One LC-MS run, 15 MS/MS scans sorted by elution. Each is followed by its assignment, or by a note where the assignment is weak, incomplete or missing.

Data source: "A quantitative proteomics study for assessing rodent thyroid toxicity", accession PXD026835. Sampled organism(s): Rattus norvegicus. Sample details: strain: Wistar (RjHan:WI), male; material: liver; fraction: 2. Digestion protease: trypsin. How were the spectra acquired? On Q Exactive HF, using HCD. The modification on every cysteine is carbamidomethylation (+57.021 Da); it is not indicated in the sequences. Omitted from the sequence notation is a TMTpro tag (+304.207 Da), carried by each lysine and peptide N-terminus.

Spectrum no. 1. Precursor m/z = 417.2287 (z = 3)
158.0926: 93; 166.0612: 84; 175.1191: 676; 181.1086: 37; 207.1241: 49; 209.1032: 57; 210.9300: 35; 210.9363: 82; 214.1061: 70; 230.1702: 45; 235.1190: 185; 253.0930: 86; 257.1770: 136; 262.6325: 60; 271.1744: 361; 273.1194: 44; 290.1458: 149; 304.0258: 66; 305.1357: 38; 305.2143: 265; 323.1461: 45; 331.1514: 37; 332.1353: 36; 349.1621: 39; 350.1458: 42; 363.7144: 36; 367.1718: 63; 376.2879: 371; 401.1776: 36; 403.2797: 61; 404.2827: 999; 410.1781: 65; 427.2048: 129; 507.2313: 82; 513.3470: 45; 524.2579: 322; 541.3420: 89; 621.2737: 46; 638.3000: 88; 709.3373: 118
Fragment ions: 158.0926 y_1-NH3 | 175.1191 y_1 | 181.1086 HA-CO internal | 207.1241 PH-CO internal | 209.1032 HA internal | 214.1061 y_3++ | 235.1190 PH internal | 253.0930 HD internal | 262.6325 y_4++ | 271.1744 b_2++ | 273.1194 y_2-NH3 | 290.1458 y_2 | 305.2143 cleaved tag | 323.1461 HAN internal | 349.1621 NPH internal | 350.1458 PHD internal | 363.7144 b_4++ | 376.2879 a_1 | 404.2827 b_1 | 410.1781 y_3-NH3 | 427.2048 y_3 | 507.2313 y_4-NH3 | 513.3470 a_2 | 524.2579 y_4 | 541.3420 b_2 | 621.2737 y_5-NH3 | 638.3000 y_5 | 709.3373 y_6
Plausible peptides: {"VHANPHDR": "almost certain, 99%"}
Monoisotopic mass: 1248.6648 Da | Precursor error: -0.4 ppm | Cleavages seen: 7 of 7 | Taxon: Rattus norvegicus | Neutral mass: 1248.664 Da

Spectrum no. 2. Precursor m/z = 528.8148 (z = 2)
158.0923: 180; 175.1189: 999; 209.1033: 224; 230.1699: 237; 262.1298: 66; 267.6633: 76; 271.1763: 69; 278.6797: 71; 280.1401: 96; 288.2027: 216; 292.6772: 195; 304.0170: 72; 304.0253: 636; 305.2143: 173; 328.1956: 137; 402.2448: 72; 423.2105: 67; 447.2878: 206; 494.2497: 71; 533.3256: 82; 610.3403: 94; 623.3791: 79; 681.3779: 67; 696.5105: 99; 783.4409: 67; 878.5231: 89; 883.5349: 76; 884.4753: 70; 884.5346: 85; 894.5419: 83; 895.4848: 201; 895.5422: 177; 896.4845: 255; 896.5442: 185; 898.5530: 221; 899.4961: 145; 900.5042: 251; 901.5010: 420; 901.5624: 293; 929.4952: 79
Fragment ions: 158.0923 y_1-NH3 | 175.1189 y_1 | 280.1401 AHA internal | 305.2143 cleaved tag | 328.1956 b_4++ | 402.2448 y_4 | 447.2878 b_2 | 610.3403 y_6 | 681.3779 y_7 | 783.4409 b_6
Plausible peptides: {"AAHAAGVR": "almost certain, 99%"}
Monoisotopic mass: 1055.6161 Da | Precursor error: -1.0 ppm | Cleavages seen: 5 of 7 | Taxon: Rattus norvegicus | Neutral mass: 1055.615 Da

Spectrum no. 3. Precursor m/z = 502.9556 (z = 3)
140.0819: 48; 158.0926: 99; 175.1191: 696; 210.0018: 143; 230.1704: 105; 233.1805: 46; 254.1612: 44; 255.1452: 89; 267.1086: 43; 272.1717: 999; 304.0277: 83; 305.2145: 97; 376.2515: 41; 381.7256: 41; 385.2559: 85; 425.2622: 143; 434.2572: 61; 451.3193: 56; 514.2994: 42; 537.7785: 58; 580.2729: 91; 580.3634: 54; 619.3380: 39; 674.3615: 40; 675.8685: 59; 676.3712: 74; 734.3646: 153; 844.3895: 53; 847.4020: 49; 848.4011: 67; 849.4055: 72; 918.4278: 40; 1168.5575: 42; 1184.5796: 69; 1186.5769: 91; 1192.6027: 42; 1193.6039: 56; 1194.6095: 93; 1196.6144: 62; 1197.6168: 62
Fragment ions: 305.2145 cleaved tag | 376.2515 b_1 | 451.3193 y_1 | 580.3634 y_2
Plausible peptides: {"AREEHEK": "highly likely, 90%"}
Monoisotopic mass: 1505.8447 Da | Precursor error: +0.2 ppm | Cleavages seen: 3 of 6 | Taxon: Rattus norvegicus | Neutral mass: 1505.845 Da

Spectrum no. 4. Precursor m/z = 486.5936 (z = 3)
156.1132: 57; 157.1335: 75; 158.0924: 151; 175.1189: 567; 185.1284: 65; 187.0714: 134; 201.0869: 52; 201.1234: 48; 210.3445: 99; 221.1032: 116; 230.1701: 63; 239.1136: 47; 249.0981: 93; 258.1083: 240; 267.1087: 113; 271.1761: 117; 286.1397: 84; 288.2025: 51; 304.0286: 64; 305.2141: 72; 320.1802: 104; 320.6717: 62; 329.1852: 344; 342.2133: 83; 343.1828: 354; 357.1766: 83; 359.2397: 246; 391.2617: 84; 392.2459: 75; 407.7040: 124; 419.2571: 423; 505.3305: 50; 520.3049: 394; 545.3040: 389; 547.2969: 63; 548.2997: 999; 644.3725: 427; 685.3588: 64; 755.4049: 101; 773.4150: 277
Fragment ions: 157.1335 AI-CO internal | 158.0924 y_1-NH3 | 175.1189 y_1 | 185.1284 AI internal | 187.0714 GE internal | 201.0869 EA internal | 239.1136 EH-CO internal | 249.0981 EH-H2O internal | 258.1083 GEA internal | 267.1087 EH internal | 271.1761 y_2-NH3 | 286.1397 EVG internal | 288.2025 y_2 | 305.2141 cleaved tag | 342.2133 y_3-NH3 | 343.1828 b_3++ | 357.1766 VGEA internal | 359.2397 y_3 | 391.2617 a_1 | 407.7040 b_4++ | 419.2571 b_1 | 520.3049 a_2 | 545.3040 y_5 | 548.2997 b_2 | 644.3725 y_6 | 685.3588 b_3 | 755.4049 y_7-H2O | 773.4150 y_7
Plausible peptides: {"NEHEVGEAIR": "almost certain, 99%"}
Monoisotopic mass: 1456.7595 Da | Precursor error: -0.4 ppm | Cleavages seen: 8 of 9 | Taxon: Rattus norvegicus | Neutral mass: 1456.759 Da

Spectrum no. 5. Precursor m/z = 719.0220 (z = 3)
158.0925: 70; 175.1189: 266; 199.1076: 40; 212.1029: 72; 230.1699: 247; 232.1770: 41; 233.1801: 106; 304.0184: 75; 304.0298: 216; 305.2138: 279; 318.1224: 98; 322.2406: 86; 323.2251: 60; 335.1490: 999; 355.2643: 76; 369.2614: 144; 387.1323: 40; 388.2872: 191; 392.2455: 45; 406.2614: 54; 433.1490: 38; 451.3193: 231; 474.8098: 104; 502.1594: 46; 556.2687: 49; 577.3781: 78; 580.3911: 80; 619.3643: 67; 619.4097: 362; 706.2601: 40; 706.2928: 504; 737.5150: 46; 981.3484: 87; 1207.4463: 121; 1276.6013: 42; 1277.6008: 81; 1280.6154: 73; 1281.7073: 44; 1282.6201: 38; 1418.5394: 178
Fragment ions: 158.0925 y_1-NH3 | 175.1189 y_1 | 212.1029 PN internal | 305.2138 cleaved tag | 318.1224 y_2-NH3 | 335.1490 y_2 | 369.2614 b_1++ | 387.1323 PEC internal | 433.1490 y_3-NH3 | 474.8098 b_3++ | 502.1594 PECD internal | 706.2928 y_6 | 737.5150 b_1 | 981.3484 y_8 | 1207.4463 y_10 | 1418.5394 y_12
Plausible peptides: {"KPNPECDGQADCR": "almost certain, 99%"}
Monoisotopic mass: 2154.0443 Da | Precursor error: -0.1 ppm | Cleavages seen: 6 of 12 | Neutral mass: 2154.044 Da

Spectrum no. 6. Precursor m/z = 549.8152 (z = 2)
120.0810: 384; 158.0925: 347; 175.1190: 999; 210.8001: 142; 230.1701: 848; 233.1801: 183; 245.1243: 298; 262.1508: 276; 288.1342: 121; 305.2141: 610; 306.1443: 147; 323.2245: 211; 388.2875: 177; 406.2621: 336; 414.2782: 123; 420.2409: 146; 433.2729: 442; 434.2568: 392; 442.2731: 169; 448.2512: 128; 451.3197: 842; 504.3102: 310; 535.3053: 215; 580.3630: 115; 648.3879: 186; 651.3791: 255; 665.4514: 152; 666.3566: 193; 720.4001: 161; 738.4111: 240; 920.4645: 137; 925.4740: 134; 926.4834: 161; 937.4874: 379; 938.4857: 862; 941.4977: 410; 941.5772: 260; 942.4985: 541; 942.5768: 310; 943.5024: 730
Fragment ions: 120.0810 imm(F) | 158.0925 y_1-NH3 | 175.1190 y_1 | 245.1243 y_2-NH3 | 262.1508 y_2 | 288.1342 AFS-H2O internal | 305.2141 cleaved tag | 306.1443 AFS internal | 433.2729 b_1 | 448.2512 y_4 | 504.3102 b_2 | 651.3791 b_3 | 666.3566 y_6 | 720.4001 b_4-H2O | 738.4111 b_4
Plausible peptides: {"QAFSVSR": "almost certain, 99%"}
Monoisotopic mass: 1097.6154 Da | Precursor error: +0.4 ppm | Cleavages seen: 6 of 6 | Taxon: Rattus norvegicus | Neutral mass: 1097.616 Da

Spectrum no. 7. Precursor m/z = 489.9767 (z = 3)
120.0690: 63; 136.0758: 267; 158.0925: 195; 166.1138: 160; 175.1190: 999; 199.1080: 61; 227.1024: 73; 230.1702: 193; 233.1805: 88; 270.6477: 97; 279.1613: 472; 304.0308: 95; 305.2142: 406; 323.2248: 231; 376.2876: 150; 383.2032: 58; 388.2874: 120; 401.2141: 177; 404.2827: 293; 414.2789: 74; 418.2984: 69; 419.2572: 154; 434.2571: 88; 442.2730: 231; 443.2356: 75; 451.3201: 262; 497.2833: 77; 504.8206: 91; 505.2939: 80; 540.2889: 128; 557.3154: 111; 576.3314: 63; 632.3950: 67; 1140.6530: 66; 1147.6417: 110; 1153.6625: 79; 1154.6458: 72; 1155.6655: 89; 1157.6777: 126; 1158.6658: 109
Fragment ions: 158.0925 y_1-NH3 | 175.1190 y_1 | 305.2142 cleaved tag | 376.2876 a_1 | 404.2827 b_1 | 442.2730 y_4-H2O | 504.8206 b_4++ | 576.3314 b_3
Plausible peptides: {"VGDKIATR": "almost certain, 98%"}
Monoisotopic mass: 1466.9066 Da | Precursor error: +1.1 ppm | Cleavages seen: 4 of 7 | Taxon: Rattus norvegicus | Neutral mass: 1466.908 Da

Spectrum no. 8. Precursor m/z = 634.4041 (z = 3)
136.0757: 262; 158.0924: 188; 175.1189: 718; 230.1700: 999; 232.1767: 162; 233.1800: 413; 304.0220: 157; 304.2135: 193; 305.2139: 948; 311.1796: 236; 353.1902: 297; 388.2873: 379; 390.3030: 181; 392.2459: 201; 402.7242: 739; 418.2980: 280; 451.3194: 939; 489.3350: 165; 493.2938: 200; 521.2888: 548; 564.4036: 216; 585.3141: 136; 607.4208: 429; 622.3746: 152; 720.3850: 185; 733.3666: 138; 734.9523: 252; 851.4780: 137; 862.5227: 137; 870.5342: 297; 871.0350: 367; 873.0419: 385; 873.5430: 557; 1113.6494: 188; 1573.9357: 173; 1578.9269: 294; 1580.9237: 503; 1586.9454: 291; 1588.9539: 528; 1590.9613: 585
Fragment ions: 304.2135 y_2++ | 305.2139 cleaved tag | 451.3194 y_1 | 607.4208 y_2
Plausible peptides: {"KILESDRK": "highly likely, 90%"}
Monoisotopic mass: 1900.1927 Da | Precursor error: -1.2 ppm | Cleavages seen: 2 of 7 | Taxon: Rattus norvegicus | Neutral mass: 1900.190 Da

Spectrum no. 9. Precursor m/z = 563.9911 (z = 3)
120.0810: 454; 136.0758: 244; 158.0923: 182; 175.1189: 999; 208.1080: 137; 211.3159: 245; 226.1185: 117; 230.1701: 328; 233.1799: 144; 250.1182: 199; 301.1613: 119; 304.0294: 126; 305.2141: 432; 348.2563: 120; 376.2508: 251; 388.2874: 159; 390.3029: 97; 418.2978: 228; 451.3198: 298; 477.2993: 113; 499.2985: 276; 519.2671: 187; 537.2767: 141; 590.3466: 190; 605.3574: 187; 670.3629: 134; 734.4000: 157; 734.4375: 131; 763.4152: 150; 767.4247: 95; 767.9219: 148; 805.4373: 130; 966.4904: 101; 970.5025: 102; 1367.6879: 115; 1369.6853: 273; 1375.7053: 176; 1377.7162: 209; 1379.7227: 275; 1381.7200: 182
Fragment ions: 120.0810 imm(F) | 158.0923 y_1-NH3 | 175.1189 y_1 | 305.2141 cleaved tag | 348.2563 a_1 | 376.2508 b_1 | 477.2993 b_2 | 605.3574 b_3 | 734.4000 b_4 | 805.4373 b_5
Plausible peptides: {"ATQEAFMKR": "almost certain, 99%"}
Monoisotopic mass: 1688.9529 Da | Precursor error: -0.8 ppm | Cleavages seen: 6 of 8 | Taxon: Rattus norvegicus | Neutral mass: 1688.951 Da

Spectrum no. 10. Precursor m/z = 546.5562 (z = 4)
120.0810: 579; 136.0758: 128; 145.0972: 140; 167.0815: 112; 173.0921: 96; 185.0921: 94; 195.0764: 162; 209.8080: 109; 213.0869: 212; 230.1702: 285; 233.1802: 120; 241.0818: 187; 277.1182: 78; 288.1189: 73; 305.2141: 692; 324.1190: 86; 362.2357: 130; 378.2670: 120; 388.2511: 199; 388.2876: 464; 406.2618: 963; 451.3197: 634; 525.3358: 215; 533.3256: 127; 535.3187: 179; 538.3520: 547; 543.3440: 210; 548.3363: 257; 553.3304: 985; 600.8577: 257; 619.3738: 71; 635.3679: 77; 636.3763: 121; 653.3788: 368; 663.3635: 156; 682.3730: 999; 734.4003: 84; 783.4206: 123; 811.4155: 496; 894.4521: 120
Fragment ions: 120.0810 imm(F) | 145.0972 TA-CO internal | 173.0921 TA internal | 277.1182 FE internal | 288.1189 TAD internal | 305.2141 cleaved tag | 378.2670 a_1 | 406.2618 b_1 | 451.3197 y_1 | 525.3358 a_2 | 535.3187 b_2-H2O | 538.3520 y_2 | 543.3440 y_4++ | 548.3363 DK internal | 553.3304 b_2 | 600.8577 y_5++ | 619.3738 ADK internal | 635.3679 y_3-H2O | 636.3763 y_6++ | 653.3788 y_3 | 663.3635 DKD internal | 682.3730 b_3 | 734.4003 ADKD internal | 783.4206 a_4 | 811.4155 b_4 | 894.4521 b_5-H2O
Plausible peptides: {"TFEETADKDSK": "almost certain, 99%"}
Monoisotopic mass: 2182.1939 Da | Precursor error: +0.8 ppm | Cleavages seen: 10 of 10 | Taxon: Rattus norvegicus | Neutral mass: 2182.196 Da

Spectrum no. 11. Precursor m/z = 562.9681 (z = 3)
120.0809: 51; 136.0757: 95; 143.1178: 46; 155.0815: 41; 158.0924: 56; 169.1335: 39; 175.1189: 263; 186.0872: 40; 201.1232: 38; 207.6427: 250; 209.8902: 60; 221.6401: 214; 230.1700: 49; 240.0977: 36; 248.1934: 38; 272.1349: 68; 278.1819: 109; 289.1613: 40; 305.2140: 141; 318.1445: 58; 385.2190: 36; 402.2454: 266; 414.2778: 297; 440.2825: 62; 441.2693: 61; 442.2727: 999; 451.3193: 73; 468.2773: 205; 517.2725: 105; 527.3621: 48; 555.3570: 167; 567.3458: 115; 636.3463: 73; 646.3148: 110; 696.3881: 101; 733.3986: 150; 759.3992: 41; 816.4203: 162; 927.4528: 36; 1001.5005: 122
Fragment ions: 158.0924 y_1-NH3 | 175.1189 y_1 | 186.0872 GQ internal | 221.6401 b_1++ | 272.1349 y_2-NH3 | 278.1819 b_2++ | 289.1613 y_2 | 305.2140 cleaved tag | 385.2190 y_3-NH3 | 402.2454 y_3 | 414.2778 a_1 | 442.2727 b_1 | 517.2725 y_4 | 527.3621 a_2 | 555.3570 b_2 | 646.3148 y_5 | 759.3992 y_6 | 816.4203 y_7 | 927.4528 y_8-NH3 | 1001.5005 y_9
Plausible peptides: {"HLMGQGLEDLNR": "almost certain, 99%"}
Monoisotopic mass: 1685.8844 Da | Precursor error: -1.1 ppm | Cleavages seen: 10 of 11 | Taxon: Rattus norvegicus | Neutral mass: 1685.882 Da

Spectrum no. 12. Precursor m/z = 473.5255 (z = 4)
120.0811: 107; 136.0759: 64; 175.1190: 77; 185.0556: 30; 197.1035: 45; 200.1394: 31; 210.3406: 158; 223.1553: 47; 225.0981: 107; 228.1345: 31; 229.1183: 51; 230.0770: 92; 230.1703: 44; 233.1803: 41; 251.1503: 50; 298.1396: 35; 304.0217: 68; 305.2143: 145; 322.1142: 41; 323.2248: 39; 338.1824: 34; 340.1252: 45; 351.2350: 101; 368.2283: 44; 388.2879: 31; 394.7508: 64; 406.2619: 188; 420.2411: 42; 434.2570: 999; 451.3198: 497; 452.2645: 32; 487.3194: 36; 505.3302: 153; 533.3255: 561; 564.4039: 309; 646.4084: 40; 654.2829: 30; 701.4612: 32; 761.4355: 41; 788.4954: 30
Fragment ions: 197.1035 SH-CO internal | 200.1394 NL-CO internal | 223.1553 HL-CO internal | 225.0981 SH internal | 228.1345 NL internal | 229.1183 LD internal | 230.0770 DN internal | 251.1503 HL internal | 305.2143 cleaved tag | 322.1142 DSH-H2O internal | 338.1824 SHL internal | 340.1252 DSH internal | 351.2350 y_3++ | 394.7508 y_4++ | 406.2619 a_1 | 434.2570 b_1 | 451.3198 y_1 | 452.2645 y_5++ | 505.3302 a_2 | 533.3255 b_2 | 564.4039 y_2 | 646.4084 b_3 | 701.4612 y_3 | 761.4355 b_4 | 788.4954 y_4
Plausible peptides: {"EVLDNLDSHLK": "almost certain, 99%"}
Monoisotopic mass: 1890.0708 Da | Precursor error: +1.1 ppm | Cleavages seen: 9 of 10 | Taxon: Rattus norvegicus | Neutral mass: 1890.073 Da

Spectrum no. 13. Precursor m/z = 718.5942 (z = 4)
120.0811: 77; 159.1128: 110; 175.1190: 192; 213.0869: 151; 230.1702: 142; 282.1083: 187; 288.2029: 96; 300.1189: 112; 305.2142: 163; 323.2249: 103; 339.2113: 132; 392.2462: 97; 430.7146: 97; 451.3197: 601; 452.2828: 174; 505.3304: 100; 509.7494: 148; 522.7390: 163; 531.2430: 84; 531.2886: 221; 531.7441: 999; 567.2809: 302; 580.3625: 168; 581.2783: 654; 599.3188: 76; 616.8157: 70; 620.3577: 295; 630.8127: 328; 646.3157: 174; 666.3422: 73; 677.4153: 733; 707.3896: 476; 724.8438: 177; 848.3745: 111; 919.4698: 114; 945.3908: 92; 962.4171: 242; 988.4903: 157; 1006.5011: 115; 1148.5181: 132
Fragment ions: 175.1190 y_1 | 305.2142 cleaved tag | 522.7390 y_9-NH3++ | 531.2430 y_9++ | 531.2886 y_4 | 599.3188 b_2 | 646.3157 y_5 | 848.3745 y_7 | 945.3908 y_8-NH3 | 962.4171 y_8 | 1148.5181 y_10
Plausible peptides: {"YMNGHSDVVM[Oxidation]GLVSVNSDDLNER": "more likely than not, 80%", "YM[Oxidation]NGHSDVVMGLVSVNSDDLNER": "less likely, 5%"}
Taxon: Rattus norvegicus | Neutral mass: 2870.348 Da

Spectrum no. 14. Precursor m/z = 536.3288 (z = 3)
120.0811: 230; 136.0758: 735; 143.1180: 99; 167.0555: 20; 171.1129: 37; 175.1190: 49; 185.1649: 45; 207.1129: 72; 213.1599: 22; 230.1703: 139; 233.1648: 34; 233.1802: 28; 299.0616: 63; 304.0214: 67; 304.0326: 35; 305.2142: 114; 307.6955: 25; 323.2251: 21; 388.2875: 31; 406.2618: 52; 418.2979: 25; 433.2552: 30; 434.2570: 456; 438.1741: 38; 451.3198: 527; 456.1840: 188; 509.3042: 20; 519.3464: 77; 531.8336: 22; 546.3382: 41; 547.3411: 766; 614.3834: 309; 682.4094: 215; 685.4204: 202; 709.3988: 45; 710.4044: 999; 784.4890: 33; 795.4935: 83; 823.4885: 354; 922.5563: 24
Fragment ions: 136.0758 imm(Y) | 143.1180 VA-CO internal | 171.1129 VA internal | 185.1649 LV-CO internal | 213.1599 LV internal | 305.2142 cleaved tag | 307.6955 y_2++ | 406.2618 a_1 | 434.2570 b_1 | 451.3198 y_1 | 519.3464 a_2 | 547.3411 b_2 | 614.3834 y_2 | 682.4094 a_3 | 685.4204 y_3 | 710.4044 b_3 | 784.4890 y_4 | 795.4935 a_4 | 823.4885 b_4 | 922.5563 b_5
Plausible peptides: {"ELYLVAYK": "almost certain, 99%"}
Monoisotopic mass: 1605.9627 Da | Precursor error: +1.1 ppm | Cleavages seen: 7 of 7 | Neutral mass: 1605.965 Da

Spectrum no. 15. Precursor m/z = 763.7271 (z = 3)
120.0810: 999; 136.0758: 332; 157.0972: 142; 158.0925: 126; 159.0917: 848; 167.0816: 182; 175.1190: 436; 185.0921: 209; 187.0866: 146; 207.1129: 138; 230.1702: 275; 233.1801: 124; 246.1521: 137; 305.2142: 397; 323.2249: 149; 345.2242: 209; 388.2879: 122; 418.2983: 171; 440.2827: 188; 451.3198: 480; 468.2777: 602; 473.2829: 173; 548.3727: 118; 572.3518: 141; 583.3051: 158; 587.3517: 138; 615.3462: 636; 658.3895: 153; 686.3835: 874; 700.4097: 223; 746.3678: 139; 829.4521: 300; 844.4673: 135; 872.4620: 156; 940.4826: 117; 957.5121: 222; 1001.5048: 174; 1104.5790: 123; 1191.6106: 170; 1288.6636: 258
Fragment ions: 120.0810 imm(F) | 136.0758 imm(Y) | 157.0972 PS-CO internal | 158.0925 y_1-NH3 | 159.0917 imm(W) | 167.0816 PS-H2O internal | 175.1190 y_1 | 185.0921 PS internal | 305.2142 cleaved tag | 345.2242 y_3 | 440.2827 a_1 | 468.2777 b_1 | 473.2829 y_4 | 572.3518 y_5 | 587.3517 a_2 | 615.3462 b_2 | 658.3895 a_3 | 686.3835 b_3 | 700.4097 y_6 | 829.4521 y_7 | 844.4673 a_4 | 872.4620 b_4 | 940.4826 y_8-NH3 | 957.5121 y_8 | 1001.5048 b_5 | 1104.5790 y_9 | 1191.6106 y_10 | 1288.6636 y_11
Plausible peptides: {"YFAWEPSFQEQVQGIR": "almost certain, 99%"}
Monoisotopic mass: 2288.1551 Da | Precursor error: +1.9 ppm | Cleavages seen: 14 of 15 | Neutral mass: 2288.159 Da